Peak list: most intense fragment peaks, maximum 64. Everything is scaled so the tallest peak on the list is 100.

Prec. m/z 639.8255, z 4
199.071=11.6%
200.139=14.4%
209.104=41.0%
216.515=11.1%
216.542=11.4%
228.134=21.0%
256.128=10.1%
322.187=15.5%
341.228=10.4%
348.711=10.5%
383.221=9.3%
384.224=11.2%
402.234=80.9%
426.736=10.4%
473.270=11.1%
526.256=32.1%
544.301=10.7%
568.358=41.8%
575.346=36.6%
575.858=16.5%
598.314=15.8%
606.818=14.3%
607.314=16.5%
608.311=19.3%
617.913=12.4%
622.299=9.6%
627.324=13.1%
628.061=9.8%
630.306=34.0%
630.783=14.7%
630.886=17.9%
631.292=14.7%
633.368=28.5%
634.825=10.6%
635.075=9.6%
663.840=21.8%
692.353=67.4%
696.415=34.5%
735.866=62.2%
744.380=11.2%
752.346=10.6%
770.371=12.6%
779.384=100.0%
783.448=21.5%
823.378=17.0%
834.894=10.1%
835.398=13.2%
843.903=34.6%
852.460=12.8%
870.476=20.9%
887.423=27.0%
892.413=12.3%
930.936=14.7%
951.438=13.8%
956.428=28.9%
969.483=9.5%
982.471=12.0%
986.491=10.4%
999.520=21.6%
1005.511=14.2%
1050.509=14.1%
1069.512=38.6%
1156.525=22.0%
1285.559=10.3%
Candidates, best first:
* ALRVQQSSESSGNSRPQAEAAPGTK - secure, 99%
Theoretical neutral mass: 2555.2688 Da; Explained intensity: 58%; Backbone bonds with an ion: 15 of 24; Protein: Zinc finger CCCH domain-containing protein 11A (Zc3h11a, Q6NZF1); Residues: 458-482; Protein's organism: Mus musculus; Neutral mass: 2555.273 Da; Residues the ladder does not order: A1-R3, V4-Q5, S14-Q17, A18-E19, P22-G23, T24-K25
Fragment matches: 228.134 (y5-H2O 2+), 256.128 (int PGT), 341.228 (b3), 348.711 (b6 2+), 383.221 (b7-H2O 2+), 384.224 (y4-H2O), 402.234 (y4), 426.736 (b8-H2O 2+), 473.270 (y5), 544.301 (y6), 568.358 (b5), 606.818 (y12 2+), 607.314 (y12 2+ M+1), 663.840 (y13 2+), 692.353 (y14 2+), 696.415 (b6), 735.866 (y15 2+), 744.380 (y8), 770.371 (b23 3+), 779.384 (y16 2+), 783.448 (b7), 834.894 (y17-H2O 2+), 835.398 (y17-NH3 2+), 843.903 (y17 2+), 852.460 (b8-H2O), 870.476 (b8), 887.423 (y18 2+), 930.936 (y19 2+), 999.520 (b9), 1069.512 (b10-NH3)

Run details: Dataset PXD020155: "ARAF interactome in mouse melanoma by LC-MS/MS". organism=Mus musculus. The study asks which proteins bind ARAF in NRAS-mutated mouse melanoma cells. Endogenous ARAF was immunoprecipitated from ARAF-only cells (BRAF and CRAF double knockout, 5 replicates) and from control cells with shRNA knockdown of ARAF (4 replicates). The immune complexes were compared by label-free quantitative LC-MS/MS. The sample: strain: NRAS-mutated mouse melanoma cells; material: cultured melanoma cells; medium: HAM F-12 with 10% fetal bovine serum; extract: anti-ARAF immunoprecipitation, on-bead tryptic digest. The protein sample was treated with trypsin for digestion. The instrument in this experiment was Q Exactive HF-X; ions were fragmented by HCD.